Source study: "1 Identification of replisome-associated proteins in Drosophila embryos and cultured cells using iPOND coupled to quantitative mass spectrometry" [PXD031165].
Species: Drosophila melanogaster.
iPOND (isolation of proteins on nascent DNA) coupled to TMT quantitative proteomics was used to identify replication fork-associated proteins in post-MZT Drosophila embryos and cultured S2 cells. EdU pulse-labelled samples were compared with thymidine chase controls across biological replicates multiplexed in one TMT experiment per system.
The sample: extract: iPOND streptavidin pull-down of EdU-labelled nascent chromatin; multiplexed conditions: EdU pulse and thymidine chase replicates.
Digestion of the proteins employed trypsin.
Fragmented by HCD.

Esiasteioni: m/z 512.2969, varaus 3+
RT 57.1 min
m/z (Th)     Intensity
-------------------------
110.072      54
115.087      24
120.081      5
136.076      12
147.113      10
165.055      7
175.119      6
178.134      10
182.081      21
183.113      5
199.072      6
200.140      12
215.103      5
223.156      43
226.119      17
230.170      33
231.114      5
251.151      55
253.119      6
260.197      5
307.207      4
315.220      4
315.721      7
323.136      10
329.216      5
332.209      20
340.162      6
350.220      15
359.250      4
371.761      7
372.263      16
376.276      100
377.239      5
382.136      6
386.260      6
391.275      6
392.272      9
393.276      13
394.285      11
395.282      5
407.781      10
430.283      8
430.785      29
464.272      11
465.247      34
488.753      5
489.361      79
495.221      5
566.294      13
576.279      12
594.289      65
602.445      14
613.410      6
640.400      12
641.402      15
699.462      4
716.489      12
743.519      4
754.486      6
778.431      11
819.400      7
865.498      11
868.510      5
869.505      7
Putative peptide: HLVDEPQNLIK[+229.1629] - firm, 99%
Molecular formula: C66[13C]4H116N17[15N]O20
Precursor mass error: -1.9 ppm
Bond coverage: 8 of 10
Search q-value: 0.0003
From protein: Albumin (ALB, P02769)
Position in protein: 402-412
Residues the ladder does not order: H1-L2, P6-Q7
Annotated peaks: 110.07 = immonium H, 215.10 = int. VD, 223.16 = a2, 226.12 = int. PQ, 230.17 = intact tag, 251.15 = b2, 332.21 = b3-H2O, 340.16 = int. PQN, 350.22 = b3, 359.25 = y1-NH3, 376.28 = y1, 465.25 = b4, 489.36 = y2, 566.29 = a5, 576.28 = b5-H2O, 594.29 = b5, 602.45 = y3, 699.46 = y4-NH3, 716.49 = y4, 819.40 = b7